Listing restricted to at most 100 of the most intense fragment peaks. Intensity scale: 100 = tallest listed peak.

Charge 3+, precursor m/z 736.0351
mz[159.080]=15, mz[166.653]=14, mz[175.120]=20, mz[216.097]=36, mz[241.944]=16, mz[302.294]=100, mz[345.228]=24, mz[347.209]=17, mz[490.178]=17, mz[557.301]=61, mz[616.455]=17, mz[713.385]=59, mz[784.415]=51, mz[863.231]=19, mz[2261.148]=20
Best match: TNNVQNIFTNEFAGVPDVAR (prob. 0.90)
Modifications: none
Calculated monoisotopic mass: 2205.0814 Da
Precursor mass error: +0.9 ppm
Explained intensity: 41%
Bonds covered: 5 of 19
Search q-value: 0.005
Ion assignments:
175.120: y(1)
216.097: b(2)
345.228: y(3)
557.301: y(5)
713.385: y(7)

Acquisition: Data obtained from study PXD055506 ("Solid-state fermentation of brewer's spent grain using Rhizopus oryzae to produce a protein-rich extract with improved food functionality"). The study's record names Hordeum vulgare and Rhizopus arrhizus. The sample: treatment: solid-state fermentation with Rhizopus oryzae; material: brewer's spent grain. Digested with trypsin. Setup: Q Exactive HF, HCD.